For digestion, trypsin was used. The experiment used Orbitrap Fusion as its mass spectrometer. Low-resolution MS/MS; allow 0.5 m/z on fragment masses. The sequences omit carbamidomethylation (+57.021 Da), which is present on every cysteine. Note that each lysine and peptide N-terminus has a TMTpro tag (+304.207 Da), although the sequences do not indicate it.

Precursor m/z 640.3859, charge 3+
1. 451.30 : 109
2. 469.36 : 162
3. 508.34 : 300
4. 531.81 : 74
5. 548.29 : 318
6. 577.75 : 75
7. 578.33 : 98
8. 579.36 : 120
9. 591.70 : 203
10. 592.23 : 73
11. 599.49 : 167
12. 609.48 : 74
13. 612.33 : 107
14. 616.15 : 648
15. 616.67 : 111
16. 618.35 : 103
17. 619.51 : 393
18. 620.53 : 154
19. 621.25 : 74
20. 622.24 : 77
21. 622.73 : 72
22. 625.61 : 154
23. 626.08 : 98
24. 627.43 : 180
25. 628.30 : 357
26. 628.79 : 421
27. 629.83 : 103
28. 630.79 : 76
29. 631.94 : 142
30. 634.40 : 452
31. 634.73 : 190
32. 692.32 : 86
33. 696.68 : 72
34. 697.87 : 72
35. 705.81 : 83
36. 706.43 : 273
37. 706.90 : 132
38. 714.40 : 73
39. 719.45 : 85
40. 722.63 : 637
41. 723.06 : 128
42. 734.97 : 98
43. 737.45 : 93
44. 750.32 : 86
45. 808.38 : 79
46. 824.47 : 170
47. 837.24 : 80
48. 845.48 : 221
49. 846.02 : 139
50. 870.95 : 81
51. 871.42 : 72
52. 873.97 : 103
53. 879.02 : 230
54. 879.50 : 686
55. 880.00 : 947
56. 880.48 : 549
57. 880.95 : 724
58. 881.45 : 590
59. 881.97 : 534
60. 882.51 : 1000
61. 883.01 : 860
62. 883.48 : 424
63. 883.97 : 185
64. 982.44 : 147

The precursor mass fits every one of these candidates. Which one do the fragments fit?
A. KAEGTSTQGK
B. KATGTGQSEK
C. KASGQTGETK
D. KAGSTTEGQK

Chosen: A (KAEGTSTQGK). Matched b and y fragment ions: 11 for A, 5 for B, 6 for C and 7 for D.

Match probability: 99%
Labelled peaks: y1 (451.30), b3 2+ (469.36), y2 (508.34), b5 2+ (548.29), y9 2+ or b6 2+ (591.70), y3-H2O (618.35), p-H2O 3+ (634.40), b8 2+ (706.43), y4-H2O (719.45), b9 2+ (734.97), y4 or b1 (737.45), b2 (808.38), y5 (824.47), y7 (982.44)